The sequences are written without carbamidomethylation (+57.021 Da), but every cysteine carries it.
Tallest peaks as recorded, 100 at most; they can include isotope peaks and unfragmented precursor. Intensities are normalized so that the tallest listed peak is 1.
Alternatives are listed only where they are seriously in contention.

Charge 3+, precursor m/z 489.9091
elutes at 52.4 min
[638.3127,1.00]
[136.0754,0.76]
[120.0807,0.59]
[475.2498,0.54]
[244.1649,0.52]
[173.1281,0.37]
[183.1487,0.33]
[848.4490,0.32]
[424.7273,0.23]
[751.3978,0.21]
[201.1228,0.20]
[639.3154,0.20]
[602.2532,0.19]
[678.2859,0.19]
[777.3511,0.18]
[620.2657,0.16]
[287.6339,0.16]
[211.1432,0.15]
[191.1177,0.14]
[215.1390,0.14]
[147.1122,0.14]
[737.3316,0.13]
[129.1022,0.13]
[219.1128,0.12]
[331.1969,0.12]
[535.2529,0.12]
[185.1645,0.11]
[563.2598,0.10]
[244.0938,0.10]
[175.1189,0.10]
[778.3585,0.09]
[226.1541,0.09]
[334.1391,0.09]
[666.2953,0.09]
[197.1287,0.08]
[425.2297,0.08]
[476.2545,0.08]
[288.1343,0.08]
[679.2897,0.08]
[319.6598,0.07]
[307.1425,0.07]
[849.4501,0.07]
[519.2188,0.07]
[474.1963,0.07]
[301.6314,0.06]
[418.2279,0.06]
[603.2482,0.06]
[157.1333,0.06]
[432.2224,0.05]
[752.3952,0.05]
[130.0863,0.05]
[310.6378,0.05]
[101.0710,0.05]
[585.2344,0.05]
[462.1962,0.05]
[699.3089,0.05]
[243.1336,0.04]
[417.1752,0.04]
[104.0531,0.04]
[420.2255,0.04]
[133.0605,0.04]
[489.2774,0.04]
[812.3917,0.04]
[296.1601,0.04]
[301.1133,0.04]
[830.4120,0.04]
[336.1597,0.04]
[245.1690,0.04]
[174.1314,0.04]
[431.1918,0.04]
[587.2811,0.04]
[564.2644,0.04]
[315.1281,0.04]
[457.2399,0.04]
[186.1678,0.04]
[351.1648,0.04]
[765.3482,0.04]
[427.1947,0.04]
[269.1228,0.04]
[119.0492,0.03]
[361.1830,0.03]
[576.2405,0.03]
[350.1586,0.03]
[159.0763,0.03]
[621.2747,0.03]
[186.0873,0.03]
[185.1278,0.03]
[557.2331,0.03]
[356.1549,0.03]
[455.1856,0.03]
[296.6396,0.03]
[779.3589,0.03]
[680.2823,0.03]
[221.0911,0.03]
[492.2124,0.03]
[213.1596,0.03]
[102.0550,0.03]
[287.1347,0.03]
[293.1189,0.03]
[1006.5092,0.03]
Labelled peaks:
  147.1122 y1
  244.1649 y2
  331.1969 y3
  418.2279 y4
  475.2498 y5
  638.3127 y6
  319.6598 y6²⁺
  751.3978 y7
  848.4490 y8
  424.7273 y8²⁺
  1006.5092 y10
  219.1128 b2
  334.1391 b3
  462.1962 b4
  519.2188 b5
  620.2657 b6
  129.1022 y1-H2O
  130.0863 y1-NH3
  226.1541 y2-H2O
  457.2399 y5-H2O
  602.2532 b6-H2O
  699.3089 b7-H2O
  812.3917 b8-H2O
  191.1177 a2
  159.0763 int. GT
  183.1487 int. PL-CO
  186.0873 int. QG
  211.1432 int. PL
  221.0911 int. YG
  244.0938 int. DQ
  269.1228 int. QGT-H2O
  287.1347 int. QGT
  301.1133 int. DQG
  315.1281 int. ADQ
  101.0710 Q immonium
  120.0807 F immonium
  136.0754 Y immonium
  245.1690 y2+i
  425.2297 y8²⁺+i
  476.2545 y5+i
  621.2747 b6+i
  639.3154 y6+i
  752.3952 y7+i
  849.4501 y8+i
Interpretation: FADQGTPLYGSSPK (almost certain)
Modified residues: none
Calculated monoisotopic mass: 1466.7042 Da
Protein match: glutathione transferase (AXG93_412s1020, A0A176VP93)
Observed mass: 1466.705 Da
Likely also present: ELAMDLCK [z=2] - b2 243.1336, y2 307.1425, y3 420.2255, y4 535.2529, y5 666.2953, y6 737.3316

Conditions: This one is from Marchantia polymorpha. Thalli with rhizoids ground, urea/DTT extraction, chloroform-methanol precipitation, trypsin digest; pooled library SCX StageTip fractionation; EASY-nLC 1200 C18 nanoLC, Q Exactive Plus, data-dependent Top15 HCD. Recorded for this sample: run type: fraction series; material: thallus with rhizoids; pooled conditions: Tak-1, Tak-2, Mpfer-1, Mpmri-1; extract: strong cation exchange fractionation; fraction: SCX fraction 5. Enzyme: trypsin. Spectra from Q Exactive Plus, fragmentation method HCD.